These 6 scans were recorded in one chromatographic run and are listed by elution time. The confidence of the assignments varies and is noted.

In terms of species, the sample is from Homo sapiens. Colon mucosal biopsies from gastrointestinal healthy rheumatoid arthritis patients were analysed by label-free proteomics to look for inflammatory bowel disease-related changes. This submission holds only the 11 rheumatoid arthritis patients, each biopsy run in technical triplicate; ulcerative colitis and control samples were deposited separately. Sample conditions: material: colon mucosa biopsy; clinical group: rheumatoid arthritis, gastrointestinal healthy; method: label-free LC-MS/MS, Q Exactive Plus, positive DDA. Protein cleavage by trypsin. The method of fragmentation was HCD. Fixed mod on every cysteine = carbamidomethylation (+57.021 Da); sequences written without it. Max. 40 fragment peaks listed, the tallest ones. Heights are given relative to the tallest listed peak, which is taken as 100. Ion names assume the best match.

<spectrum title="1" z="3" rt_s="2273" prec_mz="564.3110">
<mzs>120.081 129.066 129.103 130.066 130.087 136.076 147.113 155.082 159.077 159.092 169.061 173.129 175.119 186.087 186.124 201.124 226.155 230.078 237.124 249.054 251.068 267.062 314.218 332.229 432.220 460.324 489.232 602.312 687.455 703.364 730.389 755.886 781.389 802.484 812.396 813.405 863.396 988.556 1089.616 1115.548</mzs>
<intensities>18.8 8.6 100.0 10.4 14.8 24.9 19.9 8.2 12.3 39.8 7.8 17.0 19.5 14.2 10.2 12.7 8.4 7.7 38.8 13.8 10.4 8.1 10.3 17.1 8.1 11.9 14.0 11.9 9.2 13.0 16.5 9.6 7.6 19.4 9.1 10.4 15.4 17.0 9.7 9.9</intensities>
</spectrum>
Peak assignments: 147.113: y1; 332.229: y3; 460.324: y4; 687.455: y6; 802.484: y7; 988.556: y8; 1089.616: y9; 489.232: b5; 602.312: b6; 703.364: b7; 129.103: y1-H2O; 130.087: y1-NH3; 314.218: y3-H2O; 159.092: Imm-W
Peptide call: KSASDLTWDNLKGKK (confidence 0.99)
Mass error: +3.7 ppm
Backbone bonds with an ion: 8 of 14
Order taken from the database: K1-D5, N10-L11, G13-K14

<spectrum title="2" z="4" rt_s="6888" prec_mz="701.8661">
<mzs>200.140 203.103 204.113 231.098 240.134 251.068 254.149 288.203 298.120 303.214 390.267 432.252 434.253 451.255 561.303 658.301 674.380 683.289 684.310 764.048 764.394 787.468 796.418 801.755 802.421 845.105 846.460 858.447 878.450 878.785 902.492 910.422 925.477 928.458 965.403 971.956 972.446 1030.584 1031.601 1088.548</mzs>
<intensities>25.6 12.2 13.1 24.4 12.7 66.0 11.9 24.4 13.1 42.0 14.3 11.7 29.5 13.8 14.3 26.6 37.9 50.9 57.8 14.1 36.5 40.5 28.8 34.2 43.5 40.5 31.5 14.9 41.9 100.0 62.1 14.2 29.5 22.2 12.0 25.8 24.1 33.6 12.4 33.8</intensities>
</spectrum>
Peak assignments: 303.214: y2; 432.252: y3; 561.303: y4; 674.380: y5; 787.468: y6; 902.492: y7; 1030.584: y8; 764.048: y19+++; 801.755: y20+++; 878.450: y22+++; 764.394: y12-H2O++; 254.149: b3-H2O; 240.134: int(PAA); 878.785: y22+++ 13C
Peptide call: AVTELGRPAAEYWNSQKDILEEKR as its M+1 isotope (confidence 0.85)
Backbone bonds with an ion: 10 of 23
Order taken from the database: A1-V2, T3-E4, G6-Q16, K23-R24

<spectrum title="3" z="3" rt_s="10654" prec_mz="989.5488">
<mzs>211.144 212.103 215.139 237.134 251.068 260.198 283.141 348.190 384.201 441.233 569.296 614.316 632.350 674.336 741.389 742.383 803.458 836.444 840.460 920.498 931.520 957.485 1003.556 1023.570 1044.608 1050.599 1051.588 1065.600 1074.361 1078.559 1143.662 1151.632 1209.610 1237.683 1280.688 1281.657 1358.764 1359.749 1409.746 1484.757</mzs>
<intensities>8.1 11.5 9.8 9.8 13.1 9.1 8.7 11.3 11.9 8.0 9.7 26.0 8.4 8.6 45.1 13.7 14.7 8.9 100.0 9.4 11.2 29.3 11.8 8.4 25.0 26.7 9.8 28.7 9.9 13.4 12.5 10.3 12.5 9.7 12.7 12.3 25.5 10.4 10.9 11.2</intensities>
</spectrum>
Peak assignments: 260.198: y2; 803.458: y7; 931.520: y8; 1044.608: y9; 1143.662: y10; 1358.764: y12; 741.389: b7; 840.460: b8; 1050.599: b10; 1151.632: b11; 1280.688: b12; 920.498: b9-NH3; 1281.657: b24-NH3++; 211.144: int(PL); 215.139: int(LT); 441.233: int(PLTE); 569.296: int(PLTEQ)
Peptide call: VALRGEDVPLTEQTVSQVLQSAKEQIK (confidence 0.90)
Mass error: +5.4 ppm
Backbone bonds with an ion: 11 of 26
Order taken from the database: V1-D7, P9-L10, Q13-V15, S16-Q17, S21-Q25, I26-K27

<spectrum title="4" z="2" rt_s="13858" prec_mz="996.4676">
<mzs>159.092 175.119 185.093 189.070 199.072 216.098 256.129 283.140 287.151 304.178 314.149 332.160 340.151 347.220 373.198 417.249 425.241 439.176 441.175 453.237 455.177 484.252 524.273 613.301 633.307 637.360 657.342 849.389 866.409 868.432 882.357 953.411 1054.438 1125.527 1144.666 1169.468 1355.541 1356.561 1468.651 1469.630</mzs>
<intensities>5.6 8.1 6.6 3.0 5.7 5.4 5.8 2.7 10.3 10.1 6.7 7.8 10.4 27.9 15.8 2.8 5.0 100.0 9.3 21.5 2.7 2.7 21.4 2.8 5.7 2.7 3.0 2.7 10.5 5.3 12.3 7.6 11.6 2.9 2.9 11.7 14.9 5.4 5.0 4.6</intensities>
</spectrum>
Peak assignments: 175.119: y1; 882.357: y7; 953.411: y8; 1054.438: y9; 1169.468: y10; 1355.541: y11; 1468.651: y12; 524.273: b5; 637.360: b6; 159.092: Imm-W
Peptide call: (carb)-PVNLGLWDTAGQEDYDR (confidence 0.90)
Mass error: +9.3 ppm
Backbone bonds with an ion: 7 of 16
Order taken from the database: P1-G5, G11-D16

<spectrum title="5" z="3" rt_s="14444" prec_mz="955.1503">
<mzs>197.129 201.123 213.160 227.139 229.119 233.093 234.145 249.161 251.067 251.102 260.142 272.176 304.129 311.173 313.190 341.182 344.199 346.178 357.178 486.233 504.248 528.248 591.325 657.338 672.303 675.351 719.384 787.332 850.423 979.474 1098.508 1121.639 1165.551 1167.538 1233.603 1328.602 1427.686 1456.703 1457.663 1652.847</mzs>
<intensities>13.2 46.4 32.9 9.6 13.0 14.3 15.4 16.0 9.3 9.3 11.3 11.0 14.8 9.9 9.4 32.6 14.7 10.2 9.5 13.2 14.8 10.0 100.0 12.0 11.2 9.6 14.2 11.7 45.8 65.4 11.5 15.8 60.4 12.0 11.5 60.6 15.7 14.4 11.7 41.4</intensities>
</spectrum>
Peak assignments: 591.325: y5; 719.384: y6; 850.423: y7; 979.474: y8; 1165.551: y9; 1328.602: y10; 1456.703: y11; 1652.847: y13; 201.123: b2; 346.178: b3-H2O; 504.248: b5-H2O; 197.129: int(PV); 233.093: int(YS-H2O); 251.102: int(YS); 311.173: int(NPV)
Peptide call: SLYSAISLFNNPVKYWEMQPATFR as its M+1 isotope (confidence 0.85)
Backbone bonds with an ion: 9 of 23
Order taken from the database: S1-L2, Y3-N11, P12-V13, P20-R24

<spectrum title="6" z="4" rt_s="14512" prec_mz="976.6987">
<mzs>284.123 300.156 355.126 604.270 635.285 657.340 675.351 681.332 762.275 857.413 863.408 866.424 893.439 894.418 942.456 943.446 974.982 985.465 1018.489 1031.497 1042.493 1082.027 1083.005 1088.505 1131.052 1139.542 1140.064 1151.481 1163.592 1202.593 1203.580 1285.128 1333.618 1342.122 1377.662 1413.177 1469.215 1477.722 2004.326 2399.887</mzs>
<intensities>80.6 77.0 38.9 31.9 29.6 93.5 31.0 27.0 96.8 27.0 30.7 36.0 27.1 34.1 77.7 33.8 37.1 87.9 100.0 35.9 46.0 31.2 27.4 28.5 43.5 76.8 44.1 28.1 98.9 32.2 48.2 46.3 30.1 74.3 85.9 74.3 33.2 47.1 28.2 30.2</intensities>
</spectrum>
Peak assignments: 635.285: y5; 894.418: y7; 974.982: y16++; 1031.497: y17++; 1082.027: y18++; 1139.542: y19++; 1203.580: y20++; 1285.128: y21++; 1342.122: y22++; 1377.662: y23++; 1413.177: y24++; 942.456: y24+++; 1477.722: y25++; 985.465: y25+++; 1018.489: y26+++; 1131.052: y19-NH3++; 1333.618: y22-NH3++; 762.275: b6-H2O; 300.156: int(AVE)
Peptide call: EMEENFAVEAANYQDTIGRLQDEIQN(deam)MKEEMAR (confidence 0.45); else EMEENFAVEAANYQDTIGRLQDEIQ(deam)NMKEEMAR (confidence 0.25); else EMEENFAVEAANYQDTIGRLQ(deam)DEIQNMKEEMAR (confidence 0.20)